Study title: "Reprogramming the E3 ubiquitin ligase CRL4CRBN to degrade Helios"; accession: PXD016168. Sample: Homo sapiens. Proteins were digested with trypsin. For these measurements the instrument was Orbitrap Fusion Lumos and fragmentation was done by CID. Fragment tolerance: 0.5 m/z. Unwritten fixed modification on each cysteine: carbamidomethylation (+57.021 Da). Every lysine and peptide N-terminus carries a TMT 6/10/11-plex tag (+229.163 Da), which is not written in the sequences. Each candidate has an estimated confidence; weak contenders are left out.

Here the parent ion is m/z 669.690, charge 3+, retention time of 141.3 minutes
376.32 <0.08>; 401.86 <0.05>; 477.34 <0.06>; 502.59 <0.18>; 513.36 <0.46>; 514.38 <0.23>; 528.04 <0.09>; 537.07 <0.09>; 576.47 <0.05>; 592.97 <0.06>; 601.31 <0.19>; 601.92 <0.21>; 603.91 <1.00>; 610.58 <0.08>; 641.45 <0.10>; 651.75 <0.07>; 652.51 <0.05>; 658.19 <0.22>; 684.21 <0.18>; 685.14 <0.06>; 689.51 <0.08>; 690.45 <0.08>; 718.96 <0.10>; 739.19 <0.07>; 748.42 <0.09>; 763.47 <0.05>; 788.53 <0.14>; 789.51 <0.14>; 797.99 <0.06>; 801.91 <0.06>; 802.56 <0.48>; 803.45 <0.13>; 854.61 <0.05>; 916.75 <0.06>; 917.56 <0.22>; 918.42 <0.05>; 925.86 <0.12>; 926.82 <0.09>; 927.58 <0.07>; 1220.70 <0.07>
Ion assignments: 513.36 [y4] | 641.45 [y5] | 788.53 [y6] | 917.56 [y7] | 576.47 [b3] | 689.51 [b4] | 802.56 [b5] | 502.59 [b7^2] | 610.58 [b9^2] | 684.21 [b10^2] | 537.07 [b8-18^2] | 601.31 [b9-18^2] | 739.19 [b11-18^2] | 803.45 [b5 13C] | 918.42 [y7 13C]
Proposed sequence: QMSLLNSSEFQPQIR [0.99]
Modifications: only the fixed ones
Molecular formula: C84[13C]4H144N23[15N]O27S
Bond coverage: 8 of 14
Source protein: C2 domain-containing protein 3 (C2CD3, Q4AC94)
Protein positions: 280-294
Protein's organism: Homo sapiens
Precursor neutral mass: 2006.048 Da